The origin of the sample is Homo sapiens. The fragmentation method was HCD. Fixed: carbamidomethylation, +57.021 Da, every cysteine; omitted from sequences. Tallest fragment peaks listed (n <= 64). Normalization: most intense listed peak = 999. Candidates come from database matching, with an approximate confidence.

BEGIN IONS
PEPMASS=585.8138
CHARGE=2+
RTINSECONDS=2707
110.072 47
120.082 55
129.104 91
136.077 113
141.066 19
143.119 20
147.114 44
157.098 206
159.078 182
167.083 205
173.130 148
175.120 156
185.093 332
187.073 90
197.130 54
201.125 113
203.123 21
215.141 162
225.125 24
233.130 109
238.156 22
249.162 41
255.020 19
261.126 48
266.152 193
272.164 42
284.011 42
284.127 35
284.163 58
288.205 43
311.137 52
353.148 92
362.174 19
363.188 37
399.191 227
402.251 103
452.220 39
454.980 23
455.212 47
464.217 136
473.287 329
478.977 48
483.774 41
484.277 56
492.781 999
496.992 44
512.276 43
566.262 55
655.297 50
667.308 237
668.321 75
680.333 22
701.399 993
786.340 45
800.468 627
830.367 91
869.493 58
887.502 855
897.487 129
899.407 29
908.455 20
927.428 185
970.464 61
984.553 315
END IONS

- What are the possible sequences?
    DAPSVDIANIR (near certain)

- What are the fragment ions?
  [(157.098, "internal-PS-CO"), (159.078, "a2"), (167.083, "internal-PS-H2O"), (175.120, "y1"), (185.093, "internal-PS"), (187.073, "b2"), (266.152, "internal-PSV-H2O"), (284.127, "b3"), (284.163, "internal-PSV"), (288.205, "y2"), (353.148, "b4-H2O"), (399.191, "internal-PSVD"), (402.251, "y3"), (452.220, "b5-H2O"), (473.287, "y4"), (483.774, "y9-H2O++"), (492.781, "y9++"), (512.276, "internal-PSVDI"), (680.333, "b7-H2O"), (701.399, "y6"), (800.468, "y7"), (869.493, "y8-H2O"), (887.502, "y8"), (984.553, "y9")]

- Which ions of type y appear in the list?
  y1, y2, y3, y4, y6, y7, y8 and y9.

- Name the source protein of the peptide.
  Transketolase (TKT, P29401), residues 292 to 302.

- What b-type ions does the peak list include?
  b2 and b3.